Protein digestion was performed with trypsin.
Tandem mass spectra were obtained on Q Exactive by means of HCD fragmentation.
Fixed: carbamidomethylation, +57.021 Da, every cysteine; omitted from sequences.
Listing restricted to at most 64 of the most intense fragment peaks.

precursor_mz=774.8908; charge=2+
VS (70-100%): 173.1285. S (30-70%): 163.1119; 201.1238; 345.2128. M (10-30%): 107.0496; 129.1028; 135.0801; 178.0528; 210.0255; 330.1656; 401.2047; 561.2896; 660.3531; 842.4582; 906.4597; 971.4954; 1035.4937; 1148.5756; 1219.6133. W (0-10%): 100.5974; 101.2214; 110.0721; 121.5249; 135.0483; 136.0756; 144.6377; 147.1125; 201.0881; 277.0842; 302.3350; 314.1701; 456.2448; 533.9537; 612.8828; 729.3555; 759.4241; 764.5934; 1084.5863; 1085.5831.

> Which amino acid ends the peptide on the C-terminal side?
The residue is lysine (K).

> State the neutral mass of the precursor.
1547.767 Da [(m/z − 1.00728) × 2].

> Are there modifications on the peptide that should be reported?
Yes. To report: oxidation on M7.

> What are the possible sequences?
* SLEALEM(ox)VVSEPTK: 90%

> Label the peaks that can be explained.
y1 147.1125, y3 345.2128, y5 561.2896, y6 660.3531, y7 759.4241, y8 906.4597, y9 1035.4937, y10 1148.5756, y11 1219.6133, b2 201.1238, b3 330.1656, b4 401.2047, y1-H2O 129.1028, y4-H2O 456.2448, y8-CH4SO 842.4582, y10-CH4SO 1084.5863, a2 173.1285, int. EA 201.0881, int. EM(ox) 277.0842, int. LEA 314.1701, y10-CH4SO iso1 1085.5831

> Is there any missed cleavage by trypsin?
Zero missed sites.

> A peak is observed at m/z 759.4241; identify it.
The peak at m/z 759.4241 comes from y7, that is, the last 7 residues (VVSEPTK), charge 1+.